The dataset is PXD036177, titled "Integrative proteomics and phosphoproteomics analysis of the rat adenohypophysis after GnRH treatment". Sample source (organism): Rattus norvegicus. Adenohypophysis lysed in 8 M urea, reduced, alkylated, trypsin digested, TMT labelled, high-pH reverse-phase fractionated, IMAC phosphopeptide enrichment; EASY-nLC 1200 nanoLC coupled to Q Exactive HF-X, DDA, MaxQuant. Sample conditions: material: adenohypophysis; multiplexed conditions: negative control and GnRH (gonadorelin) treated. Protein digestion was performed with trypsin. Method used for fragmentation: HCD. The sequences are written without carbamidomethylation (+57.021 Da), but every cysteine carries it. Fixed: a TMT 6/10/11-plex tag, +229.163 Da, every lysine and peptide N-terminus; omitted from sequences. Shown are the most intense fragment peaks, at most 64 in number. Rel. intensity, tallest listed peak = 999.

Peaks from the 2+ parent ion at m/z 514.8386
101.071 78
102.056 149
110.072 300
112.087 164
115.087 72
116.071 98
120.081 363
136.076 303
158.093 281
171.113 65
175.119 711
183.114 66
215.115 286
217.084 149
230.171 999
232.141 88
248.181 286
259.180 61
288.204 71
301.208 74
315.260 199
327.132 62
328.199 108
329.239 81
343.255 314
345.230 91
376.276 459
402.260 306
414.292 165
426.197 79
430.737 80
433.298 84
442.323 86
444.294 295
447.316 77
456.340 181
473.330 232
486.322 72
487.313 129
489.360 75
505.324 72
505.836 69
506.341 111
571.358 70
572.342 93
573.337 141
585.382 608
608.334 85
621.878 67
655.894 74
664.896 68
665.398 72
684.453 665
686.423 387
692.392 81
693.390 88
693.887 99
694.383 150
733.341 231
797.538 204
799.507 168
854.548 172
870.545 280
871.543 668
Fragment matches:
mz,ion
175.119,y1
232.141,y2
444.294,y4
573.337,y5
686.423,y6
343.255,b1
456.340,b2
585.382,b3
684.453,b4
797.538,b5
158.093,y1-NH3
215.115,y2-NH3
328.199,y3-NH3
315.260,a1
505.836,p-H2O++
102.056,E immonium
112.087,R-NH3 immonium
230.171,whole tag
Putative IDs:
#1 LLEVIGR - very likely
#2 LLEVLGR - long shot
Mass alone cannot separate the I and L versions.
Mods: only the fixed ones | Chemical formula: C44[13C]4H86N11[15N]O12 | Mass error: +3.3 ppm | Intensity explained: 47% | Cleavages seen: 6 of 6 | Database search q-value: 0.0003 | Measured neutral mass: 1027.663 Da | Order taken from the database: none